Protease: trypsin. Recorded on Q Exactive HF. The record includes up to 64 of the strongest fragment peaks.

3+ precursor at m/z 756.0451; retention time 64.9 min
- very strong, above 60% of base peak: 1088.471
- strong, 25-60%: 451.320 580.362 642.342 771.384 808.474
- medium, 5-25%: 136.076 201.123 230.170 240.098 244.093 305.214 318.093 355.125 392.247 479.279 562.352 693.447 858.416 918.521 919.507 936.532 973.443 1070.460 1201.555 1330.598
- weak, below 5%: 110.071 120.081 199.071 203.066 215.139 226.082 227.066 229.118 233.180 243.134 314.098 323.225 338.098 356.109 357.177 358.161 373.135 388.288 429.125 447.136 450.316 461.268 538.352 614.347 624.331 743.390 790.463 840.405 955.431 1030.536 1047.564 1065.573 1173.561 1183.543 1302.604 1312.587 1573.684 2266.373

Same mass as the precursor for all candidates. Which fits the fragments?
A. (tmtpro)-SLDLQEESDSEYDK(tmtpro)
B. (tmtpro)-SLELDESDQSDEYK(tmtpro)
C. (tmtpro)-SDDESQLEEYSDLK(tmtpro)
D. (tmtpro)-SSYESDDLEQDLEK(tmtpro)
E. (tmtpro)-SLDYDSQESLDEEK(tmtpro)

D fits best. Matched b and y ions: 2 for A, 2 for B, 2 for C, 16 for D and 3 for E.

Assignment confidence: 99%
Fragment annotation: 1088.47: b7, 771.38: b4, 580.36: y2, 451.32: y1, 642.34: b3, 808.47: y4, 693.45: y3, 1201.56: b8, 1330.60: b9, 973.44: b6, 318.09: int. SDD, 858.42: b5, 1070.46: b7-18, 479.28: b2, 936.53: y5, 562.35: y2-18, 355.13: int. EQD-18, 919.51: y5-17, 244.09: int. QD, 392.25: b1, 918.52: y5-18, 201.12: int. DL-28, 305.21: tag ion, 136.08: immonium Y, 614.35: a3, 243.13: int. LE, 1065.57: y6, 743.39: a4, 1573.68: b11, 203.07: int. SD, 840.41: b5-18, 955.43: b6-18, 1173.56: a8, 1312.59: b9-18, 624.33: b3-18, 447.14: int. ESDD, 373.14: int. EQD, 790.46: y4-18, 229.12: int. DL, 461.27: b2-18, 1183.54: b8-18, 1047.56: y6-18, 1302.60: a9, 357.18: int. QDL, 215.14: int. LE-28, 358.16: int. DLE